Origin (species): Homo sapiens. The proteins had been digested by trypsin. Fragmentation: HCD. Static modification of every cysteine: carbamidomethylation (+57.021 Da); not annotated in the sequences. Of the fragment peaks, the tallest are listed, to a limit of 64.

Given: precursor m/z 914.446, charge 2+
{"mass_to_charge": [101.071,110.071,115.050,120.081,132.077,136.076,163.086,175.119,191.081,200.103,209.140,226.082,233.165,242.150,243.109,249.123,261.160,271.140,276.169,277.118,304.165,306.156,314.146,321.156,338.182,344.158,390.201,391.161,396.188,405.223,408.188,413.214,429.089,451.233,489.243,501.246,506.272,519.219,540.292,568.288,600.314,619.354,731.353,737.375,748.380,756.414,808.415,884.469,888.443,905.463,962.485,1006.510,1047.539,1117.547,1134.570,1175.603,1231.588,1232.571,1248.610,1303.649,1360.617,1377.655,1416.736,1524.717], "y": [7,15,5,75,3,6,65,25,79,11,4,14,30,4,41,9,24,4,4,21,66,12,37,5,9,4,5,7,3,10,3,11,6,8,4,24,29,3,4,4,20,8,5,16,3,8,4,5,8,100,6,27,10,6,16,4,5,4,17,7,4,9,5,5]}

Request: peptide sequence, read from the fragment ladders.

With m/z 914.446 and charge 2+, the precursor has a neutral mass of 1826.877 Da.

y ions, from the C-terminus, starting at water plus a proton (19.018):
y1 175.119: +156.101 = R
y2 338.182: +163.063 = Y
y3 501.246: +163.064 = Y
y4 600.314: +99.068 = V
y5 737.375: +137.061 = H
y6 808.415: +71.040 = A
y7 905.463: +97.048 = P
y8 1006.510: +101.047 = T
y9 1134.570: +128.060 = Q
y10 1248.610: +114.040 = N
y11 1377.655: +129.045 = E
y12 1524.717: +147.062 = F
Whole peptide (MH+) minus the last y ion: 303.17 = perhaps F + R (order unknown)

b-ion ladder, read starting at the N-terminus, from a single proton (1.007):
b1 191.081: +190.074 = F with the terminal +43.01
b2 304.165: +113.084 = L/I
b3 451.233: +147.068 = F

The matching peptide is [+43.0058]-FLFENQTPAHVYYR; 1826.874 Da is its calculated mass. The mass differences alone cannot distinguish L from I.

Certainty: confident, 99%
What each peak is: 905.46: y7 | 191.08: b1 | 120.08: imm. F | 304.17: b2 | 163.09: a1 | 243.11: internal-NQ | 233.17: internal-LF-CO | 1006.51: y8 | 175.12: y1 | 501.25: y3 | 261.16: internal-LF | 277.12: internal-FE | 600.31: y4 | 1248.61: y10 | 737.38: y5 | 1134.57: y9 | 110.07: imm. H | 306.16: internal-PAH | 405.22: internal-PAHV | 338.18: y2 | 249.12: internal-FE-CO | 1377.66: y11 | 888.44: y7-NH3 | 451.23: b3 | 391.16: internal-FEN | 101.07: imm. Q | 1117.55: y9-NH3 | 136.08: imm. Y | 731.35: internal-PAHVYY | 390.20: internal-LFE | 1524.72: y12 | 321.16: y2-NH3 | 1231.59: y10-NH3 | 808.42: y6 | 276.17: a2 | 344.16: internal-NQT | 1360.62: y11-NH3 | 568.29: internal-PAHVY | 519.22: internal-FENQ